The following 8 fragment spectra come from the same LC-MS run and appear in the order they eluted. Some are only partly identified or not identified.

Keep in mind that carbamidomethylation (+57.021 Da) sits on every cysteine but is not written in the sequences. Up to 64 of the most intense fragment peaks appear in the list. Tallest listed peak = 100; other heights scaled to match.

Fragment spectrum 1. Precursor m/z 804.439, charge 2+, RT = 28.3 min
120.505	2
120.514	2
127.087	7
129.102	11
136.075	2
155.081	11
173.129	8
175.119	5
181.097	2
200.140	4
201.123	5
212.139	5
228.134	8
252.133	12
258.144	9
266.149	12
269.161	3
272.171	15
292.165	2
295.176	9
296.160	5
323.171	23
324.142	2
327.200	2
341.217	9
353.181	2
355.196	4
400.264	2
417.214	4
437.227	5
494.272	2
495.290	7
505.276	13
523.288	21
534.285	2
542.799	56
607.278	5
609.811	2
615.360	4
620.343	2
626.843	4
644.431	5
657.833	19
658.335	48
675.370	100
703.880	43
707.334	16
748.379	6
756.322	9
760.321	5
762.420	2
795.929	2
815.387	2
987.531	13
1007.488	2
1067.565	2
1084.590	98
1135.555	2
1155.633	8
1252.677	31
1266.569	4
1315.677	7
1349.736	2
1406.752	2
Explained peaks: [(175.119, "y1+ +R"), (272.171, "y2+ +P"), (400.264, "y3+ +K"), (615.360, "y5+ +SQ"), (762.420, "y6+ +F"), (987.531, "y8+ +PQ"), (494.272, "y8++"), (1084.590, "y9+ +P"), (542.799, "y9++"), (1155.633, "y10+ +A"), (1252.677, "y11+ +P"), (626.843, "y11++"), (1349.736, "y12+ +P"), (675.370, "y12++"), (1406.752, "y13+ +G"), (703.880, "y13++"), (201.123, "b2+ +SL"), (258.144, "b3+ +G"), (355.196, "b4+ +P"), (523.288, "b6+ +PA"), (620.343, "b7+ +P"), (437.227, "y7-NH3++"), (1067.565, "y9-NH3+"), (534.285, "y9-NH3++"), (505.276, "b6-H2O+"), (173.129, "a2+"), (327.200, "a4+"), (495.290, "a6+"), (127.087, "internal-GP-CO"), (155.081, "internal-GP"), (252.133, "internal-GPP"), (266.149, "internal-PPA"), (323.171, "internal-PPQ")]
Interpretation: SLGPPAPPQFSQKPR with an M+1 precursor, probability 99%
Share of listed intensity explained: 72%
Taxon: Psylliodes chrysocephalus

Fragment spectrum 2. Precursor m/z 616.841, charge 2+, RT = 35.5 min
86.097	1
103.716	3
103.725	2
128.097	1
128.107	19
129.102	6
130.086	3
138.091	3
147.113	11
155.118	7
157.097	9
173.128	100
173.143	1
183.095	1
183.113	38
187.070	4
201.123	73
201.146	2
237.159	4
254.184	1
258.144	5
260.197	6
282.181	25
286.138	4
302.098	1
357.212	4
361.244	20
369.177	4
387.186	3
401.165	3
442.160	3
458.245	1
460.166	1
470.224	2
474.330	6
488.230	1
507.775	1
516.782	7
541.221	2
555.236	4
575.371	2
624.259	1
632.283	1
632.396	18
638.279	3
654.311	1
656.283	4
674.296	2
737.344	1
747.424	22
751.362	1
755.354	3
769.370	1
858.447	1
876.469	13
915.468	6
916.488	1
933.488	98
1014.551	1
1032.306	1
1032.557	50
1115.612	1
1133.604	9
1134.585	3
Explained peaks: [(147.113, "y1+ +K"), (260.197, "y2+ +I"), (361.244, "y3+ +T"), (474.330, "y4+ +I"), (575.371, "y5+ +T"), (632.396, "y6+ +G"), (747.424, "y7+ +D"), (876.469, "y8+ +E"), (933.488, "y9+ +G"), (1032.557, "y10+ +V"), (516.782, "y10++"), (1133.604, "y11+ +T"), (201.123, "b2+ +VT"), (357.212, "b4+ +VG"), (129.102, "y1-H2O+"), (130.086, "y1-NH3+"), (458.245, "y9-H2O++"), (1014.551, "y10-H2O+"), (507.775, "y10-H2O++"), (183.113, "b2-H2O+"), (282.181, "b3-H2O+"), (173.128, "a2+"), (157.097, "internal-VG"), (187.070, "internal-GE"), (258.144, "internal-TVG"), (286.138, "internal-VGE"), (302.098, "internal-GED"), (387.186, "internal-TVGE"), (401.165, "internal-VGED"), (86.097, "immonium L/I")]
Interpretation: VTVGEDGTITIK, probability 75%

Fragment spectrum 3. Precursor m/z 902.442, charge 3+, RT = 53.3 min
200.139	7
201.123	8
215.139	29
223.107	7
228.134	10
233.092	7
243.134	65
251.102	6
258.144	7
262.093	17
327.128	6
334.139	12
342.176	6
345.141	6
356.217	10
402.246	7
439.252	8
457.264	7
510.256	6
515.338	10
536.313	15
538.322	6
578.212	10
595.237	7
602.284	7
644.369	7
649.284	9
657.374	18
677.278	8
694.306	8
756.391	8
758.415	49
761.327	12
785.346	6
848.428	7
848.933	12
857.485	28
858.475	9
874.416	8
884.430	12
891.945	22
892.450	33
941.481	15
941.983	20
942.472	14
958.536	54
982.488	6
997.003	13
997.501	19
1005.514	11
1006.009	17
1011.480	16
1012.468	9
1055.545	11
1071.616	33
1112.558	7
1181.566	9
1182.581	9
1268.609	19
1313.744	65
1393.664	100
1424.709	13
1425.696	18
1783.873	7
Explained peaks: [(761.327, "y5+"), (874.416, "y6+ +L"), (1011.480, "y7+ +H"), (1181.566, "y9+ +GI"), (1268.609, "y10+ +S"), (1424.709, "y12+ +GV"), (848.428, "y15++ +GTL"), (891.945, "y16++ +S"), (941.481, "y17++ +V"), (1005.514, "y18++ +Q"), (251.102, "b2+ +YS"), (595.237, "b5+ +TEN"), (694.306, "b6+ +V"), (258.144, "y2-NH3+"), (997.003, "y18-NH3++"), (233.092, "b2-H2O+"), (334.139, "b3-H2O+"), (578.212, "b5-NH3+"), (677.278, "b6-NH3+"), (223.107, "a2+"), (327.128, "internal-TEN-H2O"), (342.176, "internal-NVQ"), (345.141, "internal-TEN"), (848.933, "y15++ M+1"), (892.450, "y16++ M+1"), (941.983, "y17++ M+1"), (997.501, "y18-NH3++ M+1"), (1006.009, "y18++ M+1")]
Interpretation: YSTENVQVSGTLGVSGIHLCYYQK with an M+2 precursor, probability 80%; alternatively YSTENVQ[+0.9840]VSGTLGVSGIHLCYYQK with an M+1 precursor, probability 20%
Either deamidation, or the instrument picked a heavier isotope.
Taxon: Psylliodes chrysocephalus

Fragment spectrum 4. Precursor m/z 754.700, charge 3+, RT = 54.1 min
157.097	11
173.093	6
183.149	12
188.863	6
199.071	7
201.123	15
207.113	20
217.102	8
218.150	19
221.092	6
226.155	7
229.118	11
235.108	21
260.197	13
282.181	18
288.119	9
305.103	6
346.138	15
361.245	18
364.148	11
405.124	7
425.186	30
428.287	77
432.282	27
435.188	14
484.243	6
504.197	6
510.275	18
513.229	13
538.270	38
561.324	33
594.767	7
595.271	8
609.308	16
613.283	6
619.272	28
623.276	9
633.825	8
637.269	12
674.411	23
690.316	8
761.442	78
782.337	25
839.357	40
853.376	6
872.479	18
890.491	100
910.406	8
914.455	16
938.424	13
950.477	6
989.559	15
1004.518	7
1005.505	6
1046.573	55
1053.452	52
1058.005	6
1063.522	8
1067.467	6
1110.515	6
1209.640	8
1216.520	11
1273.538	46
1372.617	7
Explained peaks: [(260.197, "y2+ +LK"), (361.245, "y3+ +T"), (561.324, "y5+ +E[+14.0157]G"), (674.411, "y6+ +L"), (761.442, "y7+ +S"), (890.491, "y8+ +E"), (989.559, "y9+ +V"), (1046.573, "y10+ +G"), (1209.640, "y11+ +Y"), (914.455, "y16++"), (1058.005, "y19++ +SEA"), (235.108, "b2+ +FS"), (364.148, "b3+ +E"), (435.188, "b4+ +A"), (1053.452, "b9+"), (1216.520, "b10+ +Y"), (1273.538, "b11+ +G"), (637.269, "b11++"), (1372.617, "b12+ +V"), (201.123, "y4-NH3++"), (872.479, "y8-H2O+"), (346.138, "b3-H2O+"), (207.113, "a2+"), (157.097, "internal-GV"), (221.092, "internal-YG"), (226.155, "internal-PK"), (229.118, "internal-VE"), (288.119, "internal-SEA"), (619.272, "internal-PKDDY"), (782.337, "internal-PKDDYY")]
Interpretation: FSEAPKDDYYGVESLE[+14.0157]GTLK, probability 30%

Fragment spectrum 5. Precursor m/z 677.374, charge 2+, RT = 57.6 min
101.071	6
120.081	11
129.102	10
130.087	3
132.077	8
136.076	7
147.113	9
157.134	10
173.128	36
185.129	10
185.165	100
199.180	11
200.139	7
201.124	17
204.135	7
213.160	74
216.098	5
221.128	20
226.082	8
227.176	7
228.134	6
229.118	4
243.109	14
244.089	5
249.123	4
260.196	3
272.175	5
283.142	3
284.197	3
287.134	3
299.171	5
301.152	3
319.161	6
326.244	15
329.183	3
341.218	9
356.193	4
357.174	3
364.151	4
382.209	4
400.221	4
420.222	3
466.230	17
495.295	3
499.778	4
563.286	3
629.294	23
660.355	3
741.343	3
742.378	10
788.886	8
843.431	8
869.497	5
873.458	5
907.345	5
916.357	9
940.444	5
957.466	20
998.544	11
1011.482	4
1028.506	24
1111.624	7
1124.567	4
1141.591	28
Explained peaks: [(147.113, "y1+ +K"), (204.135, "y2+ +G"), (319.161, "y3+ +S[+27.9949]"), (466.230, "y4+ +F"), (629.294, "y5+ +Y"), (742.378, "y6+ +L"), (843.431, "y7+ +T"), (957.466, "y8+ +N"), (1028.506, "y9+ +A"), (1141.591, "y10+ +L"), (213.160, "b2+ +LV"), (326.244, "b3+ +L"), (129.102, "y1-H2O+"), (130.087, "y1-NH3+"), (301.152, "y3-H2O+"), (940.444, "y8-NH3+"), (1011.482, "y9-NH3+"), (1124.567, "y10-NH3+"), (185.165, "a2+"), (157.134, "internal-LA-CO"), (185.129, "internal-LA"), (216.098, "internal-NT"), (284.197, "internal-VLA"), (287.134, "internal-ANT"), (299.171, "internal-LAN"), (329.183, "internal-NTL"), (400.221, "internal-LANT"), (120.081, "immonium F"), (136.076, "immonium Y")]
Interpretation: LVLANTLYFS[+27.9949]GK, probability 90%
Share of listed intensity explained: 63%

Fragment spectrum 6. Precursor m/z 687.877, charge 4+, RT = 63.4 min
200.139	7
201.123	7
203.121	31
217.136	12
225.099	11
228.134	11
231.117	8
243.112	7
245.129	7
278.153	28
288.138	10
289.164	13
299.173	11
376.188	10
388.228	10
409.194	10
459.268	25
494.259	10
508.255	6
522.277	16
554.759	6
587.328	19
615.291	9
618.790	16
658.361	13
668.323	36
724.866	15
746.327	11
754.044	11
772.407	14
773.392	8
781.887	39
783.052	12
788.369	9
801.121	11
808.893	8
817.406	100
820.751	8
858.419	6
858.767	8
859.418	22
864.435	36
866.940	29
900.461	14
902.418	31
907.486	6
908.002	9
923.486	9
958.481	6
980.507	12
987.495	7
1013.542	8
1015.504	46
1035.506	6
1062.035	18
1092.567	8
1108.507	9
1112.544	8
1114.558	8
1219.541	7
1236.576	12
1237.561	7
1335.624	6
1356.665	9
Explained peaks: [(289.164, "y3+ +GGR"), (388.228, "y4+ +V"), (459.268, "y5+ +A"), (587.328, "y6+ +Q"), (658.361, "y7+ +A"), (772.407, "y8+ +N"), (900.461, "y9+ +Q"), (1013.542, "y10+ +I"), (907.486, "y17++"), (231.117, "b2+ +VM"), (203.121, "a2+")]
Interpretation: VMDPFTIKPIDKFSIIQNAQAVGGR with an M+3 precursor, probability 90%
Share of listed intensity explained: 17%
Taxon: Psylliodes chrysocephalus

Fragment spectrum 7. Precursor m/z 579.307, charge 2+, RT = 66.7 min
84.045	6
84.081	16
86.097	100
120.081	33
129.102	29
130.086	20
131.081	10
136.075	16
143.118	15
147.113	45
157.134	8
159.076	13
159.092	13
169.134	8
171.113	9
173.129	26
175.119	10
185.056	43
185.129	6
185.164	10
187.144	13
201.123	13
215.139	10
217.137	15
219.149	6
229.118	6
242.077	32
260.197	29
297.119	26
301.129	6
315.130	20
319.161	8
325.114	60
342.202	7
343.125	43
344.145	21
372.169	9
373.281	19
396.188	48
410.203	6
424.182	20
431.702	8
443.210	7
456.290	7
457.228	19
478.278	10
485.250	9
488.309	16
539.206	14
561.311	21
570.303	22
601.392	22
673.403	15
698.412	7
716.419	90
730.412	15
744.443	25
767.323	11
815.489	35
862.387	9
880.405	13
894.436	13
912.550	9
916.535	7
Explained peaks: [(147.113, "y1+ +K"), (260.197, "y2+ +L"), (373.281, "y3+ +L"), (488.309, "y4+ +D"), (601.392, "y5+ +I"), (716.419, "y6+ +D"), (815.489, "y7+ +V"), (916.535, "y8+ +T"), (185.056, "b2+ +SN[-17.0265]"), (242.077, "b3+ +G"), (343.125, "b4+ +T"), (129.102, "y1-H2O+"), (130.086, "y1-NH3+"), (698.412, "y6-H2O+"), (478.278, "y9-H2O++"), (325.114, "b4-H2O+"), (424.182, "b5-H2O+"), (539.206, "b6-H2O+"), (767.323, "b8-H2O+"), (880.405, "b9-H2O+"), (315.130, "a4+"), (570.303, "parent-H2O++"), (131.081, "internal-GT-CO"), (159.076, "internal-GT"), (173.129, "internal-TV-CO"), (201.123, "internal-TV"), (229.118, "internal-DI"), (342.202, "internal-IDL"), (344.145, "internal-DID"), (457.228, "internal-DIDL"), (84.081, "immonium K-NH3"), (86.097, "immonium L/I")]
Interpretation: SN[-17.0265]GTVDIDLLK, probability 75%

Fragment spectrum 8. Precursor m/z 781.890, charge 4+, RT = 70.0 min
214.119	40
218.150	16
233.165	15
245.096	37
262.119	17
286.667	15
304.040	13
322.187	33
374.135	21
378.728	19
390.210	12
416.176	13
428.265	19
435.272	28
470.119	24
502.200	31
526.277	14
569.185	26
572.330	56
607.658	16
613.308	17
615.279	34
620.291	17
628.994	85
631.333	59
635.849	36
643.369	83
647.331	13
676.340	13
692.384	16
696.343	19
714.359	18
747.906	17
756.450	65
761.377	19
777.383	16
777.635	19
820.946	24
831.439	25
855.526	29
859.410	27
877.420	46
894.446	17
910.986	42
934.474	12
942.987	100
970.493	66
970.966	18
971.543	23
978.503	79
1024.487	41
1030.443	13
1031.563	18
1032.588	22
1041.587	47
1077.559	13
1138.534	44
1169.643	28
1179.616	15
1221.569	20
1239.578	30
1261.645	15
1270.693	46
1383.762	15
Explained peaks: [(322.187, "y2+ +FR"), (435.272, "y3+ +L"), (572.330, "y4+ +H"), (286.667, "y4++"), (643.369, "y5+ +A"), (756.450, "y6+ +L"), (378.728, "y6++"), (855.526, "y7+ +V"), (428.265, "y7++"), (1041.587, "y9+ +AD"), (1169.643, "y10+ +Q"), (1270.693, "y11+ +T"), (635.849, "y11++"), (1383.762, "y12+ +I"), (692.384, "y12++"), (820.946, "y14++ +EQ"), (942.987, "y16++ +PM[+15.9949]"), (628.994, "y16+++"), (526.277, "b4+"), (613.308, "b5+ +S"), (714.359, "b6+ +T"), (877.420, "b7+ +Y"), (1024.487, "b8+ +F"), (1138.534, "b9+ +N"), (1239.578, "b10+ +T"), (620.291, "b10++"), (747.906, "y13-NH3++"), (910.986, "y16-CH4SO++"), (934.474, "y16-NH3++"), (696.343, "b6-H2O+"), (859.410, "b7-H2O+"), (1221.569, "b10-H2O+"), (233.165, "a2+"), (777.383, "parent-NH3++++"), (245.096, "internal-PM[+15.9949]"), (262.119, "internal-FN"), (374.135, "internal-PM[+15.9949]E"), (416.176, "internal-TQAD"), (502.200, "internal-PM[+15.9949]EQ"), (615.279, "internal-PM[+15.9949]EQI"), (777.635, "parent-NH3++++ M+1")]
Interpretation: LFQHSTYFNTPM[+15.9949]EQITQADVLAHLFR with an M+1 precursor, probability 98%
Share of listed intensity explained: 70%
Taxon: Psylliodes chrysocephalus

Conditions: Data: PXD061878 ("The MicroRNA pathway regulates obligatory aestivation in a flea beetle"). Sample origin: Psylliodes chrysocephalus. Sample details: material: whole body, adult females (pool of 4). The proteins had been digested by trypsin. Instrument used: Q Exactive. Fragmentation used: HCD.